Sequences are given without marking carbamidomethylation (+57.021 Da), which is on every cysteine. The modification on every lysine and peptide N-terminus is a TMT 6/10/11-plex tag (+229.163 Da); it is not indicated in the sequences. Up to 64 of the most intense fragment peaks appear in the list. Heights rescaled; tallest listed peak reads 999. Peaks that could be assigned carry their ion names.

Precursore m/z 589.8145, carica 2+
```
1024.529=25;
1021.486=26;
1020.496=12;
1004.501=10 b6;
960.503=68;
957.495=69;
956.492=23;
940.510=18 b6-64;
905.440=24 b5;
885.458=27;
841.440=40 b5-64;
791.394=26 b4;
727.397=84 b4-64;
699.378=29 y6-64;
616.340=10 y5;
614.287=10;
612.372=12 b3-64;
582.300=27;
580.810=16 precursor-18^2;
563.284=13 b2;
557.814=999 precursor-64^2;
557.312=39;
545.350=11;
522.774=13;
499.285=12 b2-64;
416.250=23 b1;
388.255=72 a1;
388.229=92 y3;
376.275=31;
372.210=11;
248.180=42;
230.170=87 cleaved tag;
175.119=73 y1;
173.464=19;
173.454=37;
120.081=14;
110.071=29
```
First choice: WM[+15.9949]LDNVR [99%]
Calculated monoisotopic mass: 1177.6117 Da
Backbone bonds with an ion: 5 of 6
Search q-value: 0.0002
From protein: Glycerol kinase 2 (GK2, Q14410)
Location: 156-162
Organism: Homo sapiens

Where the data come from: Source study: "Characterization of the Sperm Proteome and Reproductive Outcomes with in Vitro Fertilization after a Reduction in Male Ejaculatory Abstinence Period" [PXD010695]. Origin (species): Homo sapiens. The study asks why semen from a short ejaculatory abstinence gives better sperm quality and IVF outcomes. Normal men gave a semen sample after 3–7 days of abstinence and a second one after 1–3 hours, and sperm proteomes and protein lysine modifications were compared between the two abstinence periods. The sample: material: sperm from semen; clinical group: normal. Proteolysis: trypsin. Instrument: Orbitrap Fusion (fragmentation by HCD).